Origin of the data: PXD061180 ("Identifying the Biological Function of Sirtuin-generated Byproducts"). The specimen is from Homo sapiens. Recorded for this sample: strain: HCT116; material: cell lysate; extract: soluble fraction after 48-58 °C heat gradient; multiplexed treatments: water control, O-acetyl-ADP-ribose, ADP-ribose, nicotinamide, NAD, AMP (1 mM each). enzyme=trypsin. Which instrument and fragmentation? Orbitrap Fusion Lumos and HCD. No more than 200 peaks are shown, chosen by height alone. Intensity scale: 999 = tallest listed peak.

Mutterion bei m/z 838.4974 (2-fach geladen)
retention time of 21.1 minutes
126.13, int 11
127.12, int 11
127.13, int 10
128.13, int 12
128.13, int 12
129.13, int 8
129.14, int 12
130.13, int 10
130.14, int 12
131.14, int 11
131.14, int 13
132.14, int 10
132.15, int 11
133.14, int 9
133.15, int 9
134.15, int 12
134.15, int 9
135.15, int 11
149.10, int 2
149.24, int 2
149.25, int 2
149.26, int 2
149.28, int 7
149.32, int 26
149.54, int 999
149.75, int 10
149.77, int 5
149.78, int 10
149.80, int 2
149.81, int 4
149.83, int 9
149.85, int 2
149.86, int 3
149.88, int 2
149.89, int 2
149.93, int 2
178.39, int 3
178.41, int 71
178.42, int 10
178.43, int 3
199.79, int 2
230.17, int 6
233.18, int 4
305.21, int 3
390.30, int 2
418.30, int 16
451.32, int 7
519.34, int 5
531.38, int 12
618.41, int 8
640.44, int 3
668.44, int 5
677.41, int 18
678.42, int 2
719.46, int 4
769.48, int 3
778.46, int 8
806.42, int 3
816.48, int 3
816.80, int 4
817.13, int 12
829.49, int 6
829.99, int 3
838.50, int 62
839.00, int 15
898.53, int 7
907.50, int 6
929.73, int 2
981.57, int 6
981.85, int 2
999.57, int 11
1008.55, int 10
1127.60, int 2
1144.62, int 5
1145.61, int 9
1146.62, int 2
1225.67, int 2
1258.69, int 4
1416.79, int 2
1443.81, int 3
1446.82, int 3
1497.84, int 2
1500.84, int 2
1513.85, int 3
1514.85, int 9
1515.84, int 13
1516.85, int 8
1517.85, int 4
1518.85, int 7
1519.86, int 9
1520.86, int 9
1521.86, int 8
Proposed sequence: [+304.2071]-IHLTEEPTK[+304.2071] (more likely than not, 75%); else other (less likely, 25%)
Neutral mass: 1674.980 Da
Peak annotations: 838.50 parent²⁺, 418.30 b1, 839.00 parent²⁺ iso1, 131.14 reporter ion, 128.13 reporter ion, 129.14 reporter ion, 130.14 reporter ion, 134.15 reporter ion, 128.13 reporter ion, 131.14 reporter ion, 135.15 reporter ion, 127.12 reporter ion, 132.15 reporter ion, 126.13 reporter ion, 1008.55 y6, 127.13 reporter ion, 132.14 reporter ion, 130.13 reporter ion, 133.14 reporter ion, 134.15 reporter ion, 133.15 reporter ion, 129.13 reporter ion, 778.46 y4, 898.53 b5, 451.32 y1, 907.50 y5, 829.49 parent-H2O²⁺, 668.44 b3, 1258.69 y8, 769.48 b4, 640.44 a3, 305.21 cleaved tag, 829.99 parent-H2O²⁺ iso1, 1225.67 b8, 390.30 a1